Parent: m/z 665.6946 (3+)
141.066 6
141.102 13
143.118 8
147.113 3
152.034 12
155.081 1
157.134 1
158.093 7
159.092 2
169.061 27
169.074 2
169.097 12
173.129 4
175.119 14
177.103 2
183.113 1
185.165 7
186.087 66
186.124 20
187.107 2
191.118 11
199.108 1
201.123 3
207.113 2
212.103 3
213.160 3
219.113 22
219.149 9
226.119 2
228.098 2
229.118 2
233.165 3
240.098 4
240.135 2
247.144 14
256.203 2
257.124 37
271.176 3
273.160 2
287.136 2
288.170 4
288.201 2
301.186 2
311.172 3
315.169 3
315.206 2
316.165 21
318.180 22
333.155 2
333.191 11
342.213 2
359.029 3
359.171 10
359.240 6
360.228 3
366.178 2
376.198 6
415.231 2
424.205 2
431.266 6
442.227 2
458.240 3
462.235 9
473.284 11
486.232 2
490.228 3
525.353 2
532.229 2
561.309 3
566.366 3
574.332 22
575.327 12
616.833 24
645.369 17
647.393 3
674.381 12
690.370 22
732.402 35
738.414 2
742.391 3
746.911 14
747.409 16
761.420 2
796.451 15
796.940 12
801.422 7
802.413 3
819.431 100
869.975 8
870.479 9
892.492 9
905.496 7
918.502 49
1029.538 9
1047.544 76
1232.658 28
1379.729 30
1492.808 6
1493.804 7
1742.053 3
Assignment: GQAFVIFK[+57.0215]EVSSATNALR - 90%
Mods: carbamidomethylation on K8; Formula: C89H143N25O27; Mass error: +1.7 ppm; Bonds covered: 16 of 17; Protein: U1 small nuclear ribonucleoprotein A (SNRPA, P09012); Protein positions: 53-70; Taxon: Homo sapiens; Neutral mass: 1994.062 Da; Residues the ladder does not order: G1-Q2
Annotated peaks:
175.119: y1
288.201: y2
359.240: y3
473.284: y4
574.332: y5
645.369: y6
732.402: y7
819.431: y8
918.502: y9
1047.544: y10
1232.658: y11
616.833: y11 2+
1379.729: y12
690.370: y12 2+
1492.808: y13
746.911: y13 2+
796.451: y14 2+
869.975: y15 2+
905.496: y16 2+
186.087: b2
257.124: b3
271.176: y2-NH3
342.213: y3-NH3
801.422: y8-H2O
802.413: y8-NH3
1029.538: y10-H2O
169.061: b2-NH3
240.098: b3-NH3
486.232: b5-NH3
158.093: a2
169.097: VS-H2O internal
185.165: VI-CO internal
187.107: VS internal
191.118: AF-CO internal
201.123: EV-CO internal
213.160: VI internal
219.113: AF internal
219.149: FV-CO internal
229.118: EV internal
247.144: FV internal
287.136: ATN internal
315.169: K[+57.0215]E internal
318.180: AFV internal
333.191: FK[+57.0215] internal
360.228: FVI internal
431.266: AFVI internal
462.235: FK[+57.0215]E internal
747.409: y13 2+ iso1
870.479: y15 2+ iso1
1493.804: y13 iso1

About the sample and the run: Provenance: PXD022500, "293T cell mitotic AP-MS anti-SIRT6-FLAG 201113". Sample origin: Homo sapiens. Recorded for this sample: strain: HEK293T; material: cells; treatment: paclitaxel (mitotic arrest); time: mitosis; medium: DMEM with 10% fetal bovine serum; extract: anti-FLAG immunoprecipitation, in-gel digest. The enzyme used for digestion was trypsin. The mass spectrometer used was Q Exactive HF, with HCD as the fragmentation method.